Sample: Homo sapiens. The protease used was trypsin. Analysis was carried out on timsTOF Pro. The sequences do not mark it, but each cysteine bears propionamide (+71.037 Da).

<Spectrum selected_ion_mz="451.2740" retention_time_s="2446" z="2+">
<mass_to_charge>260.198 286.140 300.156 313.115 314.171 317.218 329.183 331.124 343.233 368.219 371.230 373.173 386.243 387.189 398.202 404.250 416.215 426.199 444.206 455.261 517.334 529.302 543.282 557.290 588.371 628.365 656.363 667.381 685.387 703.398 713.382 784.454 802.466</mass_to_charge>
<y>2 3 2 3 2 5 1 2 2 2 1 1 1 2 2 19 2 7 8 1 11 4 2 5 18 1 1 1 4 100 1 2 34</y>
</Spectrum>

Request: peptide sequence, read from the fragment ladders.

Precursor record: m/z 451.2740 | charge 2+ | neutral mass 900.533 Da.

y ladder as read from the C-terminus, with water plus a proton (19.018) as the base:
y2 260.198: +241.180 = possibly K + L/I (order not shown)
y3 317.218: +57.020 = G
y4 404.250: +87.032 = S
y5 517.334: +113.084 = L/I
y6 588.371: +71.037 = A
y7 703.398: +115.027 = D
y8 802.466: +99.068 = V
From the end of the y ladder to the whole peptide (MH+): 99.07 = V

So far the sequence reads VVDALSG[241.180 Da], with masses in place of the unread parts. Each L may be isoleucine.

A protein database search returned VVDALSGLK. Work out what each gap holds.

Gap 241.180 -> LK (241.179)
Total: 900.528 Da calculated, 900.533 Da from the precursor.

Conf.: confident, 99%
Peak labels:
y2: 260.20
y3: 317.22
y4: 404.25
y5: 517.33
y6: 588.37
y7: 703.40
y8: 802.47
b3: 314.17
y4-H2O: 386.24
y7-H2O: 685.39
y8-H2O: 784.45
int. VDA: 286.14
int. DAL: 300.16
int. ALSG: 329.18
int. LSGL: 371.23
int. DALS: 387.19